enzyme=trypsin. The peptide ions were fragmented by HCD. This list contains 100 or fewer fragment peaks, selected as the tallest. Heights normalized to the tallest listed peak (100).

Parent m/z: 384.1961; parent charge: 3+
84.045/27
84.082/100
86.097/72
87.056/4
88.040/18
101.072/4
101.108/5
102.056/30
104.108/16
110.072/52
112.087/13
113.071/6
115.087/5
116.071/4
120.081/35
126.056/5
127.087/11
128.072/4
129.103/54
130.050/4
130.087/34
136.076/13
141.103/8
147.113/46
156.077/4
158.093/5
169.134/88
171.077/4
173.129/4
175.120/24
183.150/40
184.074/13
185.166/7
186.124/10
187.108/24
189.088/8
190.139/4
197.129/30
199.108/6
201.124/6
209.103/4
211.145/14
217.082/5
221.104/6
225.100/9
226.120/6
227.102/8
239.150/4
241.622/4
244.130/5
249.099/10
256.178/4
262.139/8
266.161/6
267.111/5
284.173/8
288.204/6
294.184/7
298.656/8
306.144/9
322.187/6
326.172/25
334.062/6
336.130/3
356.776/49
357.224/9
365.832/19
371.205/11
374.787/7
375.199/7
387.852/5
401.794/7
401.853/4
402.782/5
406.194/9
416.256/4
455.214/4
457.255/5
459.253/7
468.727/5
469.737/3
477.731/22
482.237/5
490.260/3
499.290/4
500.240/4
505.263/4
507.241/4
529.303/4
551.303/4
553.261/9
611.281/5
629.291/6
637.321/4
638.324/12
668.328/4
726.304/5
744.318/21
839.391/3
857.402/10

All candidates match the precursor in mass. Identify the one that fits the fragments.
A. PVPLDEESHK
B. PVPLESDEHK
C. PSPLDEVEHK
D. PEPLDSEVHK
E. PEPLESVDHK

Choose A, PVPLDEESHK. Matches (b and y ions) = 9 for A, 7 for B, 2 for C, 3 for D and 3 for E.

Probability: 99%
Fragment ions:
imm(E-H2O)	84.045
imm(K-NH3)	84.082
imm(L/I)	86.097
imm(D)	88.040
imm(K)	101.108
imm(E)	102.056
imm(H)	110.072
y1-H2O+	129.103
y1-NH3+	130.087
y1+	147.113
a2+	169.134
b2+	197.129
y4-H2O++	241.622
y2-H2O+	266.161
y2+	284.173
b3+	294.184
y5-H2O++	306.144
int PLD	326.172
y3+	371.205
int PLDE	455.214
y8-H2O++	468.727
y8++	477.731
y4-H2O+	482.237
y5-H2O+	611.281
y5+	629.291
y6-H2O+	726.304
y6+	744.318
y7-H2O+	839.391
y7+	857.402